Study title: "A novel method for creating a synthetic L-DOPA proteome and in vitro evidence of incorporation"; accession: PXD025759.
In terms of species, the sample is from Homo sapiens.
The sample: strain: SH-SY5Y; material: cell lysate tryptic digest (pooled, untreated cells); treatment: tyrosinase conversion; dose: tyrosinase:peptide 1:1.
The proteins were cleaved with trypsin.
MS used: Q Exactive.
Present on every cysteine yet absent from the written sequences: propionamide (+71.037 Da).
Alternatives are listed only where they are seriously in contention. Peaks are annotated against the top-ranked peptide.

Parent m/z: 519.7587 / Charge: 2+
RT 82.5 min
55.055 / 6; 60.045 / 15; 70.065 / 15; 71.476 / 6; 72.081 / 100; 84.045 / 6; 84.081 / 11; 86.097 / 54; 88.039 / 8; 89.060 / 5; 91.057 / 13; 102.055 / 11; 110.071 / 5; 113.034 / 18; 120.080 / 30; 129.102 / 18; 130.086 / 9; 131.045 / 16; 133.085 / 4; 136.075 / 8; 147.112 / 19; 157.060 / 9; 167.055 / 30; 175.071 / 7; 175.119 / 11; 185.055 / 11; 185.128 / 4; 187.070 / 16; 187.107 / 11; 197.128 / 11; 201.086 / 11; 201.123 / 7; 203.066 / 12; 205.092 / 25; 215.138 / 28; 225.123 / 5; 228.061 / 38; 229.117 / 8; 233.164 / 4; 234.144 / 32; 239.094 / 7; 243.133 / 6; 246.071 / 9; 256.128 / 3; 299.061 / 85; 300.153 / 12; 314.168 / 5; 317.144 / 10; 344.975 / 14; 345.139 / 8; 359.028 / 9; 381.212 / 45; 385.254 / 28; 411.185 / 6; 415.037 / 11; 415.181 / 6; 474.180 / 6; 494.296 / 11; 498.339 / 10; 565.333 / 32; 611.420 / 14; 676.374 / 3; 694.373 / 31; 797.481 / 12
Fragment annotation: 147.112 = y_1; 234.144 = y_2; 381.212 = y_3; 494.296 = y_4; 565.333 = y_5; 694.373 = y_6; 131.045 = b_1; 246.071 = b_2; 345.139 = b_3; 474.180 = b_4; 129.102 = y_1-H2O; 130.086 = y_1-NH3; 228.061 = b_2-H2O; 317.144 = a_3; 185.128 = internal AI; 201.086 = internal EA; 201.123 = internal VE-CO; 229.117 = internal VE; 300.153 = internal VEA; 314.168 = internal EAI; 415.181 = internal DVEA; 60.045 = immonium S; 72.081 = immonium V; 84.045 = immonium E-H2O; 84.081 = immonium K-NH3; 86.097 = immonium L/I; 88.039 = immonium D; 102.055 = immonium E; 120.080 = immonium F
Interpretation: [+43.0058]-SDVEAIFSK
Confidence: fairly high
PTMs: carbamylation on the N-terminus
Chemical formula: C45H71N11O17
Calculated mass: 1037.5029 Da
Error: -0.1 ppm
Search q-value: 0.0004
Precursor neutral mass: 1037.503 Da
Residues whose order the peaks leave open: none